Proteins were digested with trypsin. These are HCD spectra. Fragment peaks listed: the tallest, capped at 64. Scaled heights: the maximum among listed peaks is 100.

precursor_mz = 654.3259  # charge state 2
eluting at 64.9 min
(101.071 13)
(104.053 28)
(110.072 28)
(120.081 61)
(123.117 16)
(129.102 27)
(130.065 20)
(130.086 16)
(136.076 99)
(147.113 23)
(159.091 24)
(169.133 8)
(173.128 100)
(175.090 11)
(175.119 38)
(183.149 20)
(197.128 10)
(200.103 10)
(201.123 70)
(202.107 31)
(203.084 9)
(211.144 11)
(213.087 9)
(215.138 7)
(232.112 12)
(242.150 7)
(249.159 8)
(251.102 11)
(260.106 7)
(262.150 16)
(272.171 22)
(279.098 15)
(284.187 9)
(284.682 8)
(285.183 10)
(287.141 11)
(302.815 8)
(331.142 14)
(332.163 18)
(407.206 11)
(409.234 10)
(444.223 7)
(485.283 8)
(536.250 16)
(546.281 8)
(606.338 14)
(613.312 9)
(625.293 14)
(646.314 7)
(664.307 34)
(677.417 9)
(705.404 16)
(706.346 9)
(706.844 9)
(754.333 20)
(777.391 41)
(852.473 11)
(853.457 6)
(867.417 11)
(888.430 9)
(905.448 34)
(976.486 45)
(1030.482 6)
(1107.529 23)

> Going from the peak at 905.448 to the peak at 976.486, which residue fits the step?
Observed 71.038, residue mass 71.037, matched to alanine (A).

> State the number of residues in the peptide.
11 residues long.

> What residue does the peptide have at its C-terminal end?
Arginine (R)

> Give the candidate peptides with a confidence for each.
SLMAQLQETMR (confident, 99%)

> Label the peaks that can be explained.
| m/z | ion |
|---|---|
| 175.119 | y1+ +R |
| 407.206 | y3+ +TM |
| 536.250 | y4+ +E |
| 664.307 | y5+ +Q |
| 777.391 | y6+ +L |
| 905.448 | y7+ +Q |
| 976.486 | y8+ +A |
| 1107.529 | y9+ +M |
| 201.123 | b2+ +SL |
| 332.163 | b3+ +M |
| 888.430 | y7-NH3+ |
| 444.223 | y7-H2O++ |
| 173.128 | a2+ |
| 331.142 | int MAQ |
| 101.071 | imm Q |
| 104.053 | imm M |

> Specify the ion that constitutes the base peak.
m/z 173.128 is labelled a2+, which refers to the first 2 residues (SL), charge 1+, minus CO.

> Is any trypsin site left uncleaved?
None were missed.

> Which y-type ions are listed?
y1, y3, y4, y5, y6, y7, y8 and y9.